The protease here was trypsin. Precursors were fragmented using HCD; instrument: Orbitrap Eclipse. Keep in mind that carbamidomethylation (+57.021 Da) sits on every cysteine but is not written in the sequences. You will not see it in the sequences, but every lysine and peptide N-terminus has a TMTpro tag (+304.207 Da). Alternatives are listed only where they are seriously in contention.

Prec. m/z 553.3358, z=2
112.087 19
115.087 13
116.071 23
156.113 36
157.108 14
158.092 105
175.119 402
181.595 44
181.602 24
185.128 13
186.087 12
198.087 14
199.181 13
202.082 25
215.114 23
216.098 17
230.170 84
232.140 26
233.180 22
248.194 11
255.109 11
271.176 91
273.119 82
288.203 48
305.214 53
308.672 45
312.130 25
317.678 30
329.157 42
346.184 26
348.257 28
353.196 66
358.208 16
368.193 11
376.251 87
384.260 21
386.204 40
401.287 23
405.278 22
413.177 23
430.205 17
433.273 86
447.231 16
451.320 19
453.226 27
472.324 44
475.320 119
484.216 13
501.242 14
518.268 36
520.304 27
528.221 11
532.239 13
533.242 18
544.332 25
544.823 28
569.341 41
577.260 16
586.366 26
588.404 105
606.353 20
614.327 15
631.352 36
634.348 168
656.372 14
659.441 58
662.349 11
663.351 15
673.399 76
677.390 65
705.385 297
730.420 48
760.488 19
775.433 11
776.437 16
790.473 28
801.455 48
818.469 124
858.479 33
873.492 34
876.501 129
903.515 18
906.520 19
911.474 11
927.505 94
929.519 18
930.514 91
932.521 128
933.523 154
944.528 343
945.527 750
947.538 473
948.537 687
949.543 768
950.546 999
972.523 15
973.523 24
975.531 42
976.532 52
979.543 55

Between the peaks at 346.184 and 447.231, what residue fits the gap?
With a residue mass of 101.048, threonine (T) matches the gap of 101.047.

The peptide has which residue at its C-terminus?
Arginine, R.

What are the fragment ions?
immonium R-NH3 112.087
y1-H2O+ 157.108
y1-NH3+ 158.092
y1+ 175.119
y2-NH3+ 215.114
y2+ 232.140
tag ion 305.214
y3-NH3+ 329.157
y3+ 346.184
a1+ 348.257
b1+ 376.251
y4-NH3+ 430.205
y4+ 447.231
b2+ 475.320
y5-NH3+ 501.242
y5+ 518.268
parent-H2O++ 544.332
parent-NH3++ 544.823
b3+ 588.404
y6-NH3+ 614.327
y6+ 631.352
b4+ 659.441
y7+ 730.420
b5+ 760.488

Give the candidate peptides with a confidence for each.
{"AVLATNGR": "confident, 99%"}

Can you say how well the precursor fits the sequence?
The theoretical value, m/z 553.3361, yields a relative error of -0.5 ppm.

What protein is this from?
NADPH-dependent 3-keto-steroid reductase Hsd3b5 (Hsd3b5, Q61694), residues 165 to 172.